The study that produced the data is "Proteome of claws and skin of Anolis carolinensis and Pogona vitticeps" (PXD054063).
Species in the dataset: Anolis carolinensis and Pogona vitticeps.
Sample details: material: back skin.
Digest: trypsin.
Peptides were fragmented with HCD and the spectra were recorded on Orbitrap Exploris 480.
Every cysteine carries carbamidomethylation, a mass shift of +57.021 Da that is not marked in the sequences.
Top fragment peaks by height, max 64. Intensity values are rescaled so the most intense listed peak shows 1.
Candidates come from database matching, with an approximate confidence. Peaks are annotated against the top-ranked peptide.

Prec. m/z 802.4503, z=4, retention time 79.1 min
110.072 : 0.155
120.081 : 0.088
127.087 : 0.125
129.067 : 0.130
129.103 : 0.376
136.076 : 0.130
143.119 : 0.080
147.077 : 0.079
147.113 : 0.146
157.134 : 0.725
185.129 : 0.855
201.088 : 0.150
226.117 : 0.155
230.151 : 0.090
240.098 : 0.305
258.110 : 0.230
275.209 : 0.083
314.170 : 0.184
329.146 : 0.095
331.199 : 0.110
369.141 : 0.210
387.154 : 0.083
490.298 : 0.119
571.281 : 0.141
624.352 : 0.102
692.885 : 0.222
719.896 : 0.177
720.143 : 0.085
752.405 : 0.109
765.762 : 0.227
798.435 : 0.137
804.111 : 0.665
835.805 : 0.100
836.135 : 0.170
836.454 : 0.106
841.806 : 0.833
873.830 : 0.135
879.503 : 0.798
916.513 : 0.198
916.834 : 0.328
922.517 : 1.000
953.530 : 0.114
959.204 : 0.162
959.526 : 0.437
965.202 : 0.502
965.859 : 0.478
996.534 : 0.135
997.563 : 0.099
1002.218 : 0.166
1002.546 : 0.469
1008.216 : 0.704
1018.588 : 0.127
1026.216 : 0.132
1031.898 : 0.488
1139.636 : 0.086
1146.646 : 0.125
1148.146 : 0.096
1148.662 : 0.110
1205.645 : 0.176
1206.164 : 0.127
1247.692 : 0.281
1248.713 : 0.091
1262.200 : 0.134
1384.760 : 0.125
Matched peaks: y1 at 147.113; y2 at 275.209; y4 at 490.298; y9 at 1018.588; y10 at 1146.646; y11 at 1247.692; y11^2 at 624.352; y12 at 1384.760; y12^2 at 692.885; y17^2 at 997.563; y20^2 at 1148.146; y20^3 at 765.762; y21^2 at 1205.645; y21^3 at 804.111; y22^2 at 1262.200; y22^3 at 841.806; y23^3 at 879.503; y24^3 at 922.517; y25^3 at 965.202; y26^3 at 1008.216; y27^3 at 1031.898; b2 at 185.129; b3 at 314.170; b5 at 571.281; y1-H2O at 129.103; y20-NH3^2 at 1139.636; a2 at 157.134; int AE at 201.088; int TK at 230.151; int EQ-H2O at 240.098; int EQ at 258.110; int AEQ at 329.146; int EQE-H2O at 369.141; int EQE at 387.154; immonium H at 110.072
Candidate: LAEQELLDATERVQLLHTQNTSLINTKK
Certainty: high
Mods: none; Theoretical neutral mass: 3205.7307 Da; Error: +12.9 ppm; Intensity explained: 69%; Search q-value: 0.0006